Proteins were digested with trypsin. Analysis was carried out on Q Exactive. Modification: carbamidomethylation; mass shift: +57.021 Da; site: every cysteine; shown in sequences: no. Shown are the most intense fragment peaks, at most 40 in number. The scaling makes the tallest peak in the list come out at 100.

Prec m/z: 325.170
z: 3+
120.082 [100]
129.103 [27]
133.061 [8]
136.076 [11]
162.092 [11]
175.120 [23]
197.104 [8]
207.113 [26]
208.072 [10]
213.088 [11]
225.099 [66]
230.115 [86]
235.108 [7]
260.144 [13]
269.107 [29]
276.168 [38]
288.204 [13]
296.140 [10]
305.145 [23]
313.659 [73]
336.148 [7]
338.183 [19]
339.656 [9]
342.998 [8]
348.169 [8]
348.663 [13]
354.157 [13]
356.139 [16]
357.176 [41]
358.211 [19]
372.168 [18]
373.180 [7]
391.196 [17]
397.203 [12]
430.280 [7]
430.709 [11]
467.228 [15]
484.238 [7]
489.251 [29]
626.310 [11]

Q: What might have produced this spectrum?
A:
1. IFSHMKPN (99%)

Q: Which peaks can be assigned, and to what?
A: 120.082 (Imm-F), 230.115 (y2), 313.659 (y5++), 225.099 (int(SH)), 357.176 (y6++), 269.107 (int(HM)), 489.251 (y4), 207.113 (int(FS-CO)), 305.145 (y5-NH3++), 358.211 (y3), 372.168 (int(FSH)), 356.139 (int(SHM)), 354.157 (int(FSH-H2O)), 348.663 (y6-NH3++), 260.144 (int(MK)), 397.203 (int(HMK)), 213.088 (y2-NH3), 626.310 (y5), 430.709 (y7++), 197.104 (int(SH-CO)), 133.061 (y1), 348.169 (y6-H2O++), 235.108 (int(FS)), 484.238 (int(SHMK))

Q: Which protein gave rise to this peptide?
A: Ketol-acid reductoisomerase, chloroplastic (At3g58610, Q05758), residues 206 to 213.

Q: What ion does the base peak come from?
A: The peak at m/z 120.082 is Imm-F: the immonium ion of phenylalanine.